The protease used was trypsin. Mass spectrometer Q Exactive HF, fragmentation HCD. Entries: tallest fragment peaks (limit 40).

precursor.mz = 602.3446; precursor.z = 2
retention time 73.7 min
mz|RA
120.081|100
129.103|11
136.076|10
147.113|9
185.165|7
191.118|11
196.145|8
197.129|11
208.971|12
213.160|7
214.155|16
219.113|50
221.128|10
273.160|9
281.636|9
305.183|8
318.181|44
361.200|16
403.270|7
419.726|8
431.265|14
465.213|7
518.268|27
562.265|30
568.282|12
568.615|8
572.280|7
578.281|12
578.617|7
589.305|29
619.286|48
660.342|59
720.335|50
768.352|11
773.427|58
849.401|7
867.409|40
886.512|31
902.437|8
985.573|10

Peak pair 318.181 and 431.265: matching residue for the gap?
For a gap of 113.084, the match is leucine or isoleucine (L/I), with residue mass 113.084.

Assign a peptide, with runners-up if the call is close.
1. FAVILAAGQGTR, 99%

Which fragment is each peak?
ion	m/z
Imm-F	120.081
int(VI-CO)	185.165
a2	191.118
int(VI)	213.160
b2	219.113
b3	318.181
a4	403.270
b4	431.265
y5	518.268
y6-NH3	572.280
y6	589.305
y7	660.342
y8	773.427
y9	886.512
y10	985.573

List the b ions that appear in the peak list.
b2, b3 and b4.

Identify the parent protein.
Bifunctional protein GlmU (glmU, A0A3S6QMT3, Liquorilactobacillus hordei), residues 5 to 16.

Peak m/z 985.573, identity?
That's y10 at m/z 985.573, in other words the last 10 residues (VILAAGQGTR), charge 1+.